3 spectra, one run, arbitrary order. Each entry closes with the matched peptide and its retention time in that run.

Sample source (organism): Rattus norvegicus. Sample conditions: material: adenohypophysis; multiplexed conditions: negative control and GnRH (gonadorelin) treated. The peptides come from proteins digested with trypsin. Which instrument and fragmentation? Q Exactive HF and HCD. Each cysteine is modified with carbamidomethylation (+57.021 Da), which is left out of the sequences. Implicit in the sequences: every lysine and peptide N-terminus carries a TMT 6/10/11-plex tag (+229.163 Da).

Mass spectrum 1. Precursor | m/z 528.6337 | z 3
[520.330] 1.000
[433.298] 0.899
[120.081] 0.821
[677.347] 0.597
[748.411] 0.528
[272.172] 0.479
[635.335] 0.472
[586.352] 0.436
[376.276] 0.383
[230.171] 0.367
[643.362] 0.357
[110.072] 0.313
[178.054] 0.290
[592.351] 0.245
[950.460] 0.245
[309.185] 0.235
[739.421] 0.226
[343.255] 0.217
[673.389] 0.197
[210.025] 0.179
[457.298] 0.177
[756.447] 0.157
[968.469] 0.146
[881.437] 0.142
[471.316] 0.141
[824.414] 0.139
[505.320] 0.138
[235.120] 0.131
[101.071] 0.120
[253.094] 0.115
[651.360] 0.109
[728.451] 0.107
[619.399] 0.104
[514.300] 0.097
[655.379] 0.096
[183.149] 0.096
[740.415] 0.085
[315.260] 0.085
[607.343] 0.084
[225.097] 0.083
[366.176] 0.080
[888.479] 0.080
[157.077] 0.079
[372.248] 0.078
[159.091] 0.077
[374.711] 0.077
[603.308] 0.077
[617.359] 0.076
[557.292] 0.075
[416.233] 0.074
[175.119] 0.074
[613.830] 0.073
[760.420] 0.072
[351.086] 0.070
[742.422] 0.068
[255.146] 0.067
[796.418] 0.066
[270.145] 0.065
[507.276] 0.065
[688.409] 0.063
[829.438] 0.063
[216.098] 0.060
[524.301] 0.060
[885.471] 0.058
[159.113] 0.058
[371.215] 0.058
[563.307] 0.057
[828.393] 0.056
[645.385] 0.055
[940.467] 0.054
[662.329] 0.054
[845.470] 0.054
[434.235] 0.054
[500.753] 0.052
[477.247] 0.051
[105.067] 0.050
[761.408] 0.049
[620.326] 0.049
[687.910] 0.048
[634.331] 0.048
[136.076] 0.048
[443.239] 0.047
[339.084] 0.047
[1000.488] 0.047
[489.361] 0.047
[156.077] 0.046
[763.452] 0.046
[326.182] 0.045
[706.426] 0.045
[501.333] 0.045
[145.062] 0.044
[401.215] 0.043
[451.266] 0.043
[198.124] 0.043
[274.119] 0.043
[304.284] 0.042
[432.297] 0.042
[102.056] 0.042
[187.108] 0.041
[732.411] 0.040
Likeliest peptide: QLIDHPHLEPR, firm
Peak annotations:
101.071,imm. Q
102.056,imm. E
110.072,imm. H
175.119,y1
230.171,whole tag
255.146,y2-NH3
272.172,y2
326.182,y5++
374.711,y6++
401.215,y3
434.235,y7-H2O++
443.239,y7++
471.316,b2
500.753,y8++
514.300,y4
557.292,y9++
592.351,b8++
613.830,y10++
634.331,y5-NH3
651.360,y5
748.411,y6
885.471,y7
1000.488,y8
tR = 38.2 min

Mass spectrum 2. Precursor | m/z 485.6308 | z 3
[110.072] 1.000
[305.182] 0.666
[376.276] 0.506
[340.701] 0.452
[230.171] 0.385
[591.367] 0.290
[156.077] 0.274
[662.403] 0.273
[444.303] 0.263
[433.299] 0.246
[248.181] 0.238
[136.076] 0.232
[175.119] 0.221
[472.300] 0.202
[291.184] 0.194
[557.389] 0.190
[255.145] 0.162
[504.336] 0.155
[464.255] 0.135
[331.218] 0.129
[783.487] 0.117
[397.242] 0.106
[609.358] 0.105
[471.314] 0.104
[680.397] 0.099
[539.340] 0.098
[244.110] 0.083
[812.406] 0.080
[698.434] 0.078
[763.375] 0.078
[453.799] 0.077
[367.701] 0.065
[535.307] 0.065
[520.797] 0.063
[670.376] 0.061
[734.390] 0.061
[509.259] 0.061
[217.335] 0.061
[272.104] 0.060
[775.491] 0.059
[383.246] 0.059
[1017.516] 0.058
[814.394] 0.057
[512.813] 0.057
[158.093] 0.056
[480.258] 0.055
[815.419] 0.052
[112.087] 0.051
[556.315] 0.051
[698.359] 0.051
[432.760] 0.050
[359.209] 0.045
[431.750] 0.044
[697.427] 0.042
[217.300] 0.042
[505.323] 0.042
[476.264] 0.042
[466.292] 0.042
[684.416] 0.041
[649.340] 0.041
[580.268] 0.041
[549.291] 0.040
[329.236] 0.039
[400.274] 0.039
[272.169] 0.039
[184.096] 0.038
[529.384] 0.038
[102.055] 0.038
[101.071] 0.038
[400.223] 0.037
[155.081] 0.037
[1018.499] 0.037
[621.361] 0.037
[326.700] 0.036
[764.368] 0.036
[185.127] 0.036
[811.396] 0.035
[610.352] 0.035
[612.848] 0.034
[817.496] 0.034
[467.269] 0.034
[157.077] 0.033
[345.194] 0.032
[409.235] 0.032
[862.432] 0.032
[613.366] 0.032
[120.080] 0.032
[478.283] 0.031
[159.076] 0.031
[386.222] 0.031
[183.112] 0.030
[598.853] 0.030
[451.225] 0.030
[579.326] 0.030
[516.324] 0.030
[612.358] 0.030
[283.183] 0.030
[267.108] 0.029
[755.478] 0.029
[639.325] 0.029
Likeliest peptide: EIHALASAGK, firm
Peak annotations:
102.055,imm. E
110.072,imm. H
159.076,int(AS)
185.127,int(AL)
230.171,whole tag
305.182,b3++
331.218,a1
340.701,b4++
359.209,b1
376.276,y1
397.242,b5++
432.760,b6++
433.299,y2
444.303,a2
467.269,b7-H2O++
472.300,b2
504.336,y3
591.367,y4
609.358,b3
662.403,y5
680.397,b4
775.491,y6
tR = 25.2 min

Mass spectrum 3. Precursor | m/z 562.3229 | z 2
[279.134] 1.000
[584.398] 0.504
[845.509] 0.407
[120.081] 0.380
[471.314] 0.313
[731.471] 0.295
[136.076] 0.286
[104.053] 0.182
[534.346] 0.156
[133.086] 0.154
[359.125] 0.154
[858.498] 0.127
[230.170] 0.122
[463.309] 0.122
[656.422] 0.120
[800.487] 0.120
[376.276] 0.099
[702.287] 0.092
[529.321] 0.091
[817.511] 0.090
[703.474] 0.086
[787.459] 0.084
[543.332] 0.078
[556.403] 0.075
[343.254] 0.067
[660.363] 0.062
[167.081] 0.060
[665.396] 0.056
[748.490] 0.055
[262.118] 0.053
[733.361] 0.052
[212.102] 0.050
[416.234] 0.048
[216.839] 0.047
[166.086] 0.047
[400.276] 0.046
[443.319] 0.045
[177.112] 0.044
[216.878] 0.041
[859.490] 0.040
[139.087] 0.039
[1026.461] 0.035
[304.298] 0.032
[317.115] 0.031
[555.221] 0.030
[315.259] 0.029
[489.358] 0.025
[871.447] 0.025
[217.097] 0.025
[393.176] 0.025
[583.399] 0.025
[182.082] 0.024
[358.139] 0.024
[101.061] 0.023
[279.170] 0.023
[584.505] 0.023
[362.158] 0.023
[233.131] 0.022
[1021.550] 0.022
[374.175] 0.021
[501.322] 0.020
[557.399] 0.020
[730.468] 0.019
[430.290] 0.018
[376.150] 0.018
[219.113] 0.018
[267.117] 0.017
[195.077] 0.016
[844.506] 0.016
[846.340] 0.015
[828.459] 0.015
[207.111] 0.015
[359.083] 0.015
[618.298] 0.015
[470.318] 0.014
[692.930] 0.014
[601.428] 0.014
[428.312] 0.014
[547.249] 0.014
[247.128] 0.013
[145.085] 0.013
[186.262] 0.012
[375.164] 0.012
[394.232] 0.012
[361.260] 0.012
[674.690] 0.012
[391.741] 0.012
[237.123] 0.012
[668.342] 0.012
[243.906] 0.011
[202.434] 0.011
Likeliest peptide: LGALFNPY, firm
Peak annotations:
120.081,imm. F
136.076,imm. Y
182.082,y1
212.102,int(NP)
230.170,whole tag
262.118,int(FN)
279.134,y2
315.259,a1
343.254,b1
375.164,y3-H2O
376.150,y3-NH3
393.176,y3
400.276,b2
443.319,a3
471.314,b3
556.403,a4
584.398,b4
703.474,a5
731.471,b5
817.511,a6
845.509,b6
tR = 52.0 min